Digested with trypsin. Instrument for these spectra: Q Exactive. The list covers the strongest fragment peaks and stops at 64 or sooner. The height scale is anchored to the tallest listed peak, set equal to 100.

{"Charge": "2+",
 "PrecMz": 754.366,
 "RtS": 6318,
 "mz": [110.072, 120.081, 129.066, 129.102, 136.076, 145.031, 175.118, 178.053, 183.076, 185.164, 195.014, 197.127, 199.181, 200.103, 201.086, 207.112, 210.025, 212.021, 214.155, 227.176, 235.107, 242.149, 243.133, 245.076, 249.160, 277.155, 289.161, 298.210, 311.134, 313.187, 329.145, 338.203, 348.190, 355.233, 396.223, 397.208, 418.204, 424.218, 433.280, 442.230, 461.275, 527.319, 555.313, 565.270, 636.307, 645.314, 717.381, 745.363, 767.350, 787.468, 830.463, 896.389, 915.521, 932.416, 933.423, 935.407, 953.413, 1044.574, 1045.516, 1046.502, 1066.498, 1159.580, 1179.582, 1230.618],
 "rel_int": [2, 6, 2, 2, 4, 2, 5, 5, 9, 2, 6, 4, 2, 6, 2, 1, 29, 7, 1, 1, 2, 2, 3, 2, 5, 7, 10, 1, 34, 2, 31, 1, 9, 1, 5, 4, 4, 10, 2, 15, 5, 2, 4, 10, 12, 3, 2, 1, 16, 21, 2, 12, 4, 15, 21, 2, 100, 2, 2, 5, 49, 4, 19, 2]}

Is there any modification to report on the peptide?
Negative.

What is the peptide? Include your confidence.
EAQLLGEMAFEGGR
P(correct): 99%

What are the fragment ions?
120.081 imm. F, 175.118 y1, 183.076 b2-H2O, 199.181 LL-CO internal, 200.103 AQ internal, 201.086 b2, 214.155 QL-CO internal, 227.176 LL internal, 242.149 QL internal, 289.161 y3, 311.134 b3-H2O, 313.187 AQL internal, 329.145 b3, 355.233 QLL internal, 418.204 y4, 424.218 b4-H2O, 442.230 b4, 527.319 a5, 555.313 b5, 565.270 y5, 636.307 y6, 645.314 y12-H2O²⁺, 745.363 prec-H2O²⁺, 767.350 y7, 896.389 y8, 935.407 y9-H2O, 953.413 y9, 1066.498 y10, 1179.582 y11

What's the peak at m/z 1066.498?
The annotation at m/z 1066.498 is y10, which stands for the last 10 residues (LGEMAFEGGR), charge 1+.

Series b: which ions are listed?
b2, b3, b4 and b5.

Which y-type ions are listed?
y1, y3, y4, y5, y6, y7, y8, y9, y10 and y11.